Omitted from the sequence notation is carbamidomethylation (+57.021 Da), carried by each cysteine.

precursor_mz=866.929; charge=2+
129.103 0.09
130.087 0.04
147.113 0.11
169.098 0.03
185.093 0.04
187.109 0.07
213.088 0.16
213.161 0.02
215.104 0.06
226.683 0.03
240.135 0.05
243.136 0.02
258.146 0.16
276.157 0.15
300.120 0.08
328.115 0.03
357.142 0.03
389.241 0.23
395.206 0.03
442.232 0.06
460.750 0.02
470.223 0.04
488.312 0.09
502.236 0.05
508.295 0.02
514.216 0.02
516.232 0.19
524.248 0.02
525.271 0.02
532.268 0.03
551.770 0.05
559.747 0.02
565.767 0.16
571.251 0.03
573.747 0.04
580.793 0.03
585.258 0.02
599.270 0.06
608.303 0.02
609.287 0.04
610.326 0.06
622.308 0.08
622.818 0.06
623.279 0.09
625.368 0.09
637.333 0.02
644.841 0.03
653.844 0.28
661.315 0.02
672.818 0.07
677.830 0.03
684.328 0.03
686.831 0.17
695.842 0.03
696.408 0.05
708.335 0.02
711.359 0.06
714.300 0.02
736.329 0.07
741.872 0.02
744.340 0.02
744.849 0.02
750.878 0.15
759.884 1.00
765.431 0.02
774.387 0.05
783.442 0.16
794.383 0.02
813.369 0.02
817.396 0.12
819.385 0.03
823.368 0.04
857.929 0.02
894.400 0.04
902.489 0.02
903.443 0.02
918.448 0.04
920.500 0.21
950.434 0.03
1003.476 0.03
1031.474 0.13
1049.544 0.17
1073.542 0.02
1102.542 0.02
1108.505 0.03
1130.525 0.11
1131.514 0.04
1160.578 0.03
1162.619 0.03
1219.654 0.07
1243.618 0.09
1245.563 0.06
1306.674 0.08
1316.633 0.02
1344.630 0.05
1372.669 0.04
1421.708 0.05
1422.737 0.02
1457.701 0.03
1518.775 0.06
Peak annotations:
y1	147.113
y2	276.157
y3	389.241
y4	488.312
y5	625.368
y6	696.408
y7	783.442
y8	920.500
y8++	460.750
y9	1049.544
y9++	525.271
y10	1162.619
y11	1219.654
y11++	610.326
y12	1306.674
y12++	653.844
y13	1421.708
y13++	711.359
y14	1518.775
y14++	759.884
y15++	817.396
b2	215.104
b5	514.216
b7	684.328
b8	813.369
b9	950.434
b11	1108.505
b12	1245.563
b12++	623.279
b13	1344.630
b13++	672.818
b14	1457.701
y1-H2O	129.103
y1-NH3	130.087
y2-H2O	258.146
y7-H2O	765.431
y8-H2O	902.489
y12-H2O++	644.841
y14-H2O++	750.878
a2	187.109
a13	1316.633
parent-H2O++	857.929
internal DP-CO	185.093
internal DP	213.088
internal VL	213.161
internal LE	243.136
internal PDS	300.120
internal DPD	328.115
internal PDSG	357.142
internal SAHV	395.206
internal PDSGL	470.223
internal PDSGLE	599.270
ID: VDPDSGLEHSAHVLEK 99%
Chemical formula: C74H117N21O27
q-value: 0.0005
Protein's organism: Homo sapiens
Peptide ends: one end was not made by the enzyme

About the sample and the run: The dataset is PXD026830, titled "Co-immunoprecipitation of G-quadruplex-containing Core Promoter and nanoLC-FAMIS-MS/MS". The material is from Homo sapiens. Conditions of this sample: strain: HEK293T; material: nuclear extract; extract: pull-down with biotinylated G4-containing core promoter DNA; treatment: vehicle (DMSO). enzyme=trypsin. Fragment spectra were generated by HCD and measured on Orbitrap Exploris 480.